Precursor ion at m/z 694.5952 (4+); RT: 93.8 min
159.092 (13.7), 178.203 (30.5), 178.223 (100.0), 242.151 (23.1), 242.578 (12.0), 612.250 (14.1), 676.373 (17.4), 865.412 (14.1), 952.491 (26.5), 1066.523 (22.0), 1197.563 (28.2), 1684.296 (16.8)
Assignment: GALVLGYEGWLAGYQMNFETAK[GG]SR
P(correct): 90%
Modified residues: a diglycine remnant of ubiquitin on K22
Formula: C125H187N33O37S
Theoretical neutral mass: 2774.3486 Da
Mass error: +1.1 ppm
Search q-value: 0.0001
Residues the ladder does not order: G1-L3, V4-W10, L11-Q15, F18-E19, T20-R24
Identified fragments: {"1197.563": "y(9)", "952.491": "y(7)", "242.151": "b(3)", "1066.523": "y(8)", "676.373": "y(5)", "865.412": "y(14)^2", "159.092": "imm(W)"}

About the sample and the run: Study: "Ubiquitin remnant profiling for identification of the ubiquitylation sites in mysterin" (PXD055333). Organism of origin: Homo sapiens. Experimental condition: strain: HEK293T; material: cells; genotype: mysterin RING finger mutant (H4014N) overexpression; extract: K-ε-GG ubiquitin remnant peptide enrichment. Digestion was done with trypsin. Spectra were recorded on Orbitrap Fusion Lumos using HCD fragmentation.